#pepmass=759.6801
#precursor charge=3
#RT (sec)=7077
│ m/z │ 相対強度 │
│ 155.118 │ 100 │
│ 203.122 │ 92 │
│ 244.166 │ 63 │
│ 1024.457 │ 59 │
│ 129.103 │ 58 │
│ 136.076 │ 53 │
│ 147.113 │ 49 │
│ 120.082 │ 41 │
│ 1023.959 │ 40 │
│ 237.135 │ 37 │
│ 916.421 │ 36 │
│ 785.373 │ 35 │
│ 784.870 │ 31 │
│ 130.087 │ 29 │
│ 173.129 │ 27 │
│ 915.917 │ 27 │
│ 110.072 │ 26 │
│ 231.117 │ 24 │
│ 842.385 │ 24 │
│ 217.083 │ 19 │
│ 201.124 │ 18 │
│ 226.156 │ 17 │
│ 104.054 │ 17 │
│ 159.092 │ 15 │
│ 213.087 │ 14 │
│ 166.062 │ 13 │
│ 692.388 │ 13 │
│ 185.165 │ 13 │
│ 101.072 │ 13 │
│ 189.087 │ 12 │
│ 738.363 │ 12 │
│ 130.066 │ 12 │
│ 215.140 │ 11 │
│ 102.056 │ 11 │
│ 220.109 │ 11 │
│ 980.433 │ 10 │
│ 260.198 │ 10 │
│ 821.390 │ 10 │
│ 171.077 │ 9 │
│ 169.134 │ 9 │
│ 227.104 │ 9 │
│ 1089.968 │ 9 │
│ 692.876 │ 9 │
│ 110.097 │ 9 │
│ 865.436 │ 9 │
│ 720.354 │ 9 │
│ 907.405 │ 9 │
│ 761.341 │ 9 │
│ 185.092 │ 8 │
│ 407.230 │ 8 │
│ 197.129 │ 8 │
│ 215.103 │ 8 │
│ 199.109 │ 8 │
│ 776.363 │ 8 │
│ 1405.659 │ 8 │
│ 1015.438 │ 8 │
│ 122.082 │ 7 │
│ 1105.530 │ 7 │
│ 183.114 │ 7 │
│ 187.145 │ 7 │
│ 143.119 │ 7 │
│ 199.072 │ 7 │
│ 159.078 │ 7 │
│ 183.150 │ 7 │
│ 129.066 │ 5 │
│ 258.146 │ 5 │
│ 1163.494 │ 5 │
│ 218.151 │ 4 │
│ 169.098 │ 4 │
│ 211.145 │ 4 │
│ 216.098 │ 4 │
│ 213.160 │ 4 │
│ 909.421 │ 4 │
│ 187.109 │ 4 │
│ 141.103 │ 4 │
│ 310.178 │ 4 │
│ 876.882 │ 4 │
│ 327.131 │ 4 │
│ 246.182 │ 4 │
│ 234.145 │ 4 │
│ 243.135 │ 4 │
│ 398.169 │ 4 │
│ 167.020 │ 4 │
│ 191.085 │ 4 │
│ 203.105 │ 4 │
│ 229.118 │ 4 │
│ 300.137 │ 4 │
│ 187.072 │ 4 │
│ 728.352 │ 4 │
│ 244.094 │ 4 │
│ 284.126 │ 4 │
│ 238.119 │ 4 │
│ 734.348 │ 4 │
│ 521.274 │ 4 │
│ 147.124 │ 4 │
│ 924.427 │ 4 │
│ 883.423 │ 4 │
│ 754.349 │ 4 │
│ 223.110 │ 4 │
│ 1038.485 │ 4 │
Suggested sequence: VMSEFN(deam)NNFRQQMENYPK
Chance of being right: 60%
Other possibilities: VMSEFNNNFRQ(deam)QMENYPK (confidence 15%); VMSEFNNN(deam)FRQQMENYPK (confidence 10%); VMSEFNN(deam)NFRQQMENYPK (confidence 10%)
The peaks do not settle the modification site.
Ions assigned (top candidate): 203.122 -> a2; 244.166 -> y2; 1024.457 -> y16++ 13C; 129.103 -> y1-H2O; 136.076 -> immonium Y; 147.113 -> y1; 120.082 -> immonium F; 1023.959 -> y16++; 916.421 -> y14++ 13C; 785.373 -> y12++ 13C; 784.870 -> y12++; 130.087 -> y1-NH3; 915.917 -> y14++; 231.117 -> b2; 842.385 -> y13++; 226.156 -> y2-H2O; 104.054 -> immonium M; 101.072 -> immonium Q; 102.056 -> immonium E; 980.433 -> y15++; 907.405 -> y14-NH3++; 407.230 -> y3; 776.363 -> y12-NH3++; 1015.438 -> y16-NH3++; 909.421 -> y7; 300.137 -> b3-H2O; 521.274 -> y4

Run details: Species sampled: Homo sapiens. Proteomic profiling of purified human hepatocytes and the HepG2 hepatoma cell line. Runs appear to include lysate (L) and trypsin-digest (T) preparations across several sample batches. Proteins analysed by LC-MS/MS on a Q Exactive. Conditions of this sample: method: Q Exactive, LC-MS/MS. The sample was digested using trypsin. Peptide fragmentation: HCD.